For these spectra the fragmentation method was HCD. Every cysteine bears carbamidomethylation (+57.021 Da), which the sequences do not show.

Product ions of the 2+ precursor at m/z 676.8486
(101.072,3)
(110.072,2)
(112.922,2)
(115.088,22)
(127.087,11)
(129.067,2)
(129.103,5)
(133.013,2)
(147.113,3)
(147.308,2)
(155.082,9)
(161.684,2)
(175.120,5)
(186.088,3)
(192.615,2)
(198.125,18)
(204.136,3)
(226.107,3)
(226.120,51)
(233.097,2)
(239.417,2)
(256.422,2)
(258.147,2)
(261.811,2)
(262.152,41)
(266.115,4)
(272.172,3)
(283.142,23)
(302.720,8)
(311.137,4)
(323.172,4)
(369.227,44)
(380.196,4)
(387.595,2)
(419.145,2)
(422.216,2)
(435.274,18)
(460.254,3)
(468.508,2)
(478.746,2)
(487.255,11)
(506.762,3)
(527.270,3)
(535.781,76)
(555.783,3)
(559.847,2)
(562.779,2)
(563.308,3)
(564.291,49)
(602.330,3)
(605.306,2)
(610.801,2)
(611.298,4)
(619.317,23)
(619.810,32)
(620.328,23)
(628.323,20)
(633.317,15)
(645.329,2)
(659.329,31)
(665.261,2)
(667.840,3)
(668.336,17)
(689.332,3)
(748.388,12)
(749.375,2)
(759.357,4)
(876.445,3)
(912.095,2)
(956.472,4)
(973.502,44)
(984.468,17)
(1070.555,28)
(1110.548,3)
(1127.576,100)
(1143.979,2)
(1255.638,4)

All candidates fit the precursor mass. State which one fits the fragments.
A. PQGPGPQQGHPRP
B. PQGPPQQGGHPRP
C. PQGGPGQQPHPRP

PQGPPQQGGHPRP, listed as B. Looking at matched b and y ions, we get 16 for A, 20 for B and 12 for C.

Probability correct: 99%
Peak assignments:
mz,ion
272.172,y2
369.227,y3
563.308,y5
620.328,y6
748.388,y7
876.445,y8
973.502,y9
487.255,y9 2+
1070.555,y10
535.781,y10 2+
1127.576,y11
564.291,y11 2+
1255.638,y12
628.323,y12 2+
226.120,b2
283.142,b3
380.196,b4
605.306,b6
984.468,b10
619.317,b12 2+
956.472,y9-NH3
478.746,y9-NH3 2+
527.270,y10-NH3 2+
1110.548,y11-NH3
555.783,y11-NH3 2+
619.810,y12-NH3 2+
266.115,b3-NH3
610.801,b12-NH3 2+
198.125,a2
667.840,prec-H2O 2+
668.336,prec-NH3 2+
127.087,int(GP-CO)
155.082,int(GP)
186.088,int(QG)
323.172,int(PPQ)
101.072,immonium Q
110.072,immonium H